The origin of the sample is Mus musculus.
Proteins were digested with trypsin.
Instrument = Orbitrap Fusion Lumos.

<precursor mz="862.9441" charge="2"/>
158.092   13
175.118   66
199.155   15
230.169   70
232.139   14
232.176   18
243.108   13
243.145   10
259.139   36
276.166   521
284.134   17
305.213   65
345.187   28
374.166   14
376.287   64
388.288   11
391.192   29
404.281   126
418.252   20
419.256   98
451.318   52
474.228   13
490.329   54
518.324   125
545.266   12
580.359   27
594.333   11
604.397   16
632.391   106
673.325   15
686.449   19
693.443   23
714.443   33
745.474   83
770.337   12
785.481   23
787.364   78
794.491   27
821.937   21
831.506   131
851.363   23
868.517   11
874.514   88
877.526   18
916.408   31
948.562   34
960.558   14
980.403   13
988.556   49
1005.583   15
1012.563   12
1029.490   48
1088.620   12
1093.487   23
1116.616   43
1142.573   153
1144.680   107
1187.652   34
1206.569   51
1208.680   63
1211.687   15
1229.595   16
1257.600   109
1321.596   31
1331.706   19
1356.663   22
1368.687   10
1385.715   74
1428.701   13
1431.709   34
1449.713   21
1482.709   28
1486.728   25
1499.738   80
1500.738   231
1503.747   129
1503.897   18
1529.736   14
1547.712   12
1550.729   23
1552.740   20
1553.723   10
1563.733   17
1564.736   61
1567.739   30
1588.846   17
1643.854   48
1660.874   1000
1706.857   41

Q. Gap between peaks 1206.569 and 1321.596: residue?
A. The difference is 115.027, which corresponds to aspartate (D), residue mass 115.027.

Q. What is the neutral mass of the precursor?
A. 1723.874 Da = 2 × (m/z − 1.00728).

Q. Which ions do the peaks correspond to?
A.
175.118	y1 +R
276.166	y2 +T
391.192	y3 +D
851.363	y7
980.403	y8 +E
1093.487	y9 +L
1206.569	y10 +I
1321.596	y11 +D
404.281	b1 +(+304.21)-V
632.391	b3 +DI
745.474	b4 +L
874.514	b5 +E
988.556	b6 +N
1116.616	b7 +Q
1187.652	b8 +A
1449.713	b10 +M(+15.99)D
158.092	y1-NH3
259.139	y2-NH3
374.166	y3-NH3
474.228	y4-CH4SO
545.266	y5-CH4SO
673.325	y6-CH4SO
787.364	y7-CH4SO
916.408	y8-CH4SO
1029.490	y9-CH4SO
1142.573	y10-CH4SO
1257.600	y11-CH4SO
1385.715	b10-CH4SO
1431.709	b10-H2O
376.287	a1
604.397	a3
960.558	a6
1088.620	a7
305.213	cleaved tag

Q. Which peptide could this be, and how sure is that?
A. (+304.21)-VDILENQAM(+15.99)DTR (firm, 99%)

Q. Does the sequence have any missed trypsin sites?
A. It has none.

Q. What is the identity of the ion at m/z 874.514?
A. m/z 874.514 is b5: the first 5 residues (VDILE), charge 1+.